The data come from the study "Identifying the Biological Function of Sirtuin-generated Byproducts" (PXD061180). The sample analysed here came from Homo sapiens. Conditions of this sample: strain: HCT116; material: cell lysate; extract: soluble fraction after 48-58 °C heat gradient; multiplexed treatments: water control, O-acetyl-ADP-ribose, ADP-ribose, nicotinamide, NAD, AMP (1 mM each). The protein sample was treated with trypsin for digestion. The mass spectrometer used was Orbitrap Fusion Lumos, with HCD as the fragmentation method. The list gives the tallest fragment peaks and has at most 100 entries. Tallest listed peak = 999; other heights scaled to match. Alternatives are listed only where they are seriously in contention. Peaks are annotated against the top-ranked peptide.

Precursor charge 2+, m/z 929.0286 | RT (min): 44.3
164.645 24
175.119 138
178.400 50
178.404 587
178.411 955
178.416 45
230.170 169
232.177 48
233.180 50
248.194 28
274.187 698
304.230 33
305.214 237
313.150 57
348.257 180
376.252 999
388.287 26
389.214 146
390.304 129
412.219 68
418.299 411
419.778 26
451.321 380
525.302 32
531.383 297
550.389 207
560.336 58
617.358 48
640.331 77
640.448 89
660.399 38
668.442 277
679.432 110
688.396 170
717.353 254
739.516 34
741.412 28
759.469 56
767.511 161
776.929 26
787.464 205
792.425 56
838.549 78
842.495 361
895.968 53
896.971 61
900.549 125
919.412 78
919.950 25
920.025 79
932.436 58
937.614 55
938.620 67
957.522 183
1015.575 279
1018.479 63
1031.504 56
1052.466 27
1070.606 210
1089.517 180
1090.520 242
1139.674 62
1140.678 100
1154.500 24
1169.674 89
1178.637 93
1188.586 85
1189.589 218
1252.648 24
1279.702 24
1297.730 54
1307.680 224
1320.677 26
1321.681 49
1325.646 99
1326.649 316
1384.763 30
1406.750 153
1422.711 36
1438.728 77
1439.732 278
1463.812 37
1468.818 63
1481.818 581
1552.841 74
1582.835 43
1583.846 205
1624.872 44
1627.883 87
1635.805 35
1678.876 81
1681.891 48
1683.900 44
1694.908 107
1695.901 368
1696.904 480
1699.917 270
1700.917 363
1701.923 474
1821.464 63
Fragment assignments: y1 +K[TMTpro] 451.32 | y2 +V 550.39 | y3 +E 679.43 | y4 +Y 842.50 | y5 +D 957.52 | y6 +L 1070.61 | y7 +V 1169.67 | y9 +GA 1297.73 | y10 +S 1384.76 | y11 +P 1481.82 | y11^2+ 741.41 | b1 +[TMTpro]-A 376.25 | b3 +PS 560.34 | b4 +G 617.36 | b5 +A 688.40 | b6 +V 787.46 | b7 +L 900.55 | b8 +D 1015.58 | b9 +Y 1178.64 | b10 +E 1307.68 | b11 +V 1406.75 | y11-18 1463.81 | a1 348.26 | a5 660.40 | a6 759.47 | parent-18^2+ 920.03 | internal PSGA 313.15 | internal PSGAV 412.22 | internal PSGAVL 525.30 | intact tag 305.21
Best hit: [TMTpro]-APSGAVLDYEVK[TMTpro]
Conf.: 0.90
Modified residues: a TMTpro tag on the N-terminus and a TMTpro tag on K12 | Calculated mass: 1856.0541 Da | Error: -6.1 ppm | Intensity explained: 35% | Bonds covered: 11 of 11 | Protein match: Ephrin type-B receptor 4 (EPHB4, P54760) | Protein positions: 459-470 | Organism: Homo sapiens | Order not shown by the fragments: none